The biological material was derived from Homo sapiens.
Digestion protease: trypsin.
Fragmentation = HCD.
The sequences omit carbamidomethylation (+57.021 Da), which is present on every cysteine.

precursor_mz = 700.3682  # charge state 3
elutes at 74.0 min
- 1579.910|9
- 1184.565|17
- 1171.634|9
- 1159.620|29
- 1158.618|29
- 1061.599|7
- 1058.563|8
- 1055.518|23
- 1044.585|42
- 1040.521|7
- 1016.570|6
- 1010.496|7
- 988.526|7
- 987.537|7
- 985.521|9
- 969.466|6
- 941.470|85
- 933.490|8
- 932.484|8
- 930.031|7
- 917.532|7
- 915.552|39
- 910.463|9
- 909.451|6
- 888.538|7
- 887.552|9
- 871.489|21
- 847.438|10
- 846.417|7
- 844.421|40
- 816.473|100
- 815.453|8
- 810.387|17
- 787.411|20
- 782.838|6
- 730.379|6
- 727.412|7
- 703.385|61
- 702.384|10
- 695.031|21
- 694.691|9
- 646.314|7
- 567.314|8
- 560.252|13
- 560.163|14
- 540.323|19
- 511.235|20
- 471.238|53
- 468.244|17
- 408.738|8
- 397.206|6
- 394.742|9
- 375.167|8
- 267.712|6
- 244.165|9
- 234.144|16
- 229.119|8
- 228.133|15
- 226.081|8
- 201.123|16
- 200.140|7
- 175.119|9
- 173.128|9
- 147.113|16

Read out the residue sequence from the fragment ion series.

The precursor sits at m/z 700.3682 with charge 3+, so the neutral mass is 2098.083 Da.

y-ion ladder, read starting at the C-terminus, from H2O plus a proton (19.018):
y1 147.113: +128.095 = K
y2 234.144: +87.031 = S
y3 397.206: +163.062 = Y
y4 468.244: +71.038 = A
y5 567.314: +99.070 = V
y6 730.379: +163.065 = Y
y7 787.411: +57.032 = G
y8 844.421: +57.010 = G
y9 941.470: +97.049 = P
y10 1055.518: +114.048 = N
y11 1184.565: +129.047 = E
Final y -> MH+: 914.53 = residues left unassigned

We read the b series from the N-terminus, starting from a proton (1.007):
b? 540.323: +539.316 = residues left unassigned
b? 703.385: +163.062 = Y
b? 816.473: +113.088 = L/I
b? 915.552: +99.079 = V
b? 1044.585: +129.033 = E
b? 1158.618: +114.033 = N

Sequence with mass gaps: [539.316 Da]YLVENPGGYVAYSK. L = Leu or Ile.

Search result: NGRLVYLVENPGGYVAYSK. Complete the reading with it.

NGRLV weighs 539.318, for the gap of 539.316.
Its calculated mass is 2098.085 Da, and the precursor gives 2098.083.

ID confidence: very strong
Labelled peaks: 147.113 is y1+, 201.123 is int VE-CO, 229.119 is int VE, 234.144 is y2+, 375.167 is int PGGY, 397.206 is y3+, 408.738 is b7++, 468.244 is y4+, 471.238 is y9++, 540.323 is b5+, 567.314 is y5+, 694.691 is p-NH3+++, 695.031 is p-NH3+++ M+1, 703.385 is b6+, 730.379 is y6+, 787.411 is y7+, 816.473 is b7+, 844.421 is y8+, 887.552 is a8+, 915.552 is b8+, 933.490 is b17++, 941.470 is y9+, 1044.585 is b9+, 1055.518 is y10+, 1158.618 is b10+, 1159.620 is b10+ M+1, 1184.565 is y11+